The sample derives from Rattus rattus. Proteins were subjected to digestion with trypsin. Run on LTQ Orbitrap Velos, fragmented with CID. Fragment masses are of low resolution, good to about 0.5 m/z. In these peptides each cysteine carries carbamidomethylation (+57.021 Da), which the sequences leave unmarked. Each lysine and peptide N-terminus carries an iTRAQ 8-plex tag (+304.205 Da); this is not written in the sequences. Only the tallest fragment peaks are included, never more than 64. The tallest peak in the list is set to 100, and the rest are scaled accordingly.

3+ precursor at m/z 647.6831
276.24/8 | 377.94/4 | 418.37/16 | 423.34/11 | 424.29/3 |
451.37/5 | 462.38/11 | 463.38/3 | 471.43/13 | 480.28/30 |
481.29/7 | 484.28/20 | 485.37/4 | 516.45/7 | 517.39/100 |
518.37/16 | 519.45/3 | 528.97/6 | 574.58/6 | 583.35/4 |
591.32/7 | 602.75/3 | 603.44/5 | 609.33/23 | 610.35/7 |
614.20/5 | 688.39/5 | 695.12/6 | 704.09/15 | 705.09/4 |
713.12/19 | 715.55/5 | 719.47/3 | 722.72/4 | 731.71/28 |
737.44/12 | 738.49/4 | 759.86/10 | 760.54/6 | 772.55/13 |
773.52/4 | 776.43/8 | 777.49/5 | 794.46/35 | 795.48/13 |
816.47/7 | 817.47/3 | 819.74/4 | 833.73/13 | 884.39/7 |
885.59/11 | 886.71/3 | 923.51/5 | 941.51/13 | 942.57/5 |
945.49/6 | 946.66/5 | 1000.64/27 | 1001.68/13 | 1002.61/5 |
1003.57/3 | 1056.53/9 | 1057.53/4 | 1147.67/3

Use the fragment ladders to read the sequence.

The precursor appears at m/z 647.6831 with charge 3+; its neutral mass is 1940.027 Da.

y series, C-terminal end first, starting from the mass of water plus a proton (19.018):
y2 276.24: +257.22 = possibly A + W, or C(+57.02) + P, or E + Q, or R + T (order not shown)
y3 423.34: +147.10 = F
y4 480.28: +56.94 = G
y5 609.33: +129.05 = E
y6 737.44: +128.11 = Q
y7 794.46: +57.02 = G
y8 941.51: +147.05 = F
y9 1056.53: +115.02 = D
Remainder from the last y ion to MH+: 884.50 = a stretch that the mass alone does not identify

With a proton (1.007) as the starting point, the b ladder from the N-terminus reads:
b1 418.37: +417.36 = L/I with the terminal +304.21
b2 517.39: +99.02 = V
b4 715.55: +198.16 = possibly P + T, or V + V (order not shown)
b5 772.55: +57.00 = G
b6 885.59: +113.04 = L/I
b7 1000.64: +115.05 = D
b8 1147.67: +147.03 = F

The steps fix LV[198.16 Da]GLDFGQEGF[257.22 Da], where a mass stands for residues that they leave open. Each L may be isoleucine.

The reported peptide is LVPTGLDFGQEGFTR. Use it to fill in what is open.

PT accounts for the 198.16 gap (calc. 198.100).
TR accounts for the 257.22 gap (calc. 257.149).
The peptide's calculated mass is 1940.031 Da.

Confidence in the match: firm, 99%
Matched peaks:
ion	m/z
y2+	276.24
b1+	418.37
y3+	423.34
y3+ isotope	424.29
y8-H2O++ or y4-H2O+	462.38
y8++	471.43
y4+	480.28
y4+ isotope	481.29
b2+	517.39
b2+ isotope	518.37
y9++	528.97
b8++	574.58
y5-H2O+	591.32
y5+	609.33
y5+ isotope	610.35
y13-H2O++	704.09
y13++	713.12
b4+	715.55
y6-H2O+	719.47
b11++	731.71
y6+	737.44
y6+ isotope	738.49
b12++	759.86
b5+	772.55
b5+ isotope	773.52
y7-H2O+	776.43
y7-H2O+ isotope	777.49
y7+	794.46
y7+ isotope	795.48
b13++	833.73
b6+	885.59
b6+ isotope	886.71
y8-H2O+	923.51
y8+	941.51
y8+ isotope	942.57
b7+	1000.64
b7+ isotope	1001.68
y9+	1056.53
y9+ isotope	1057.53
b8+	1147.67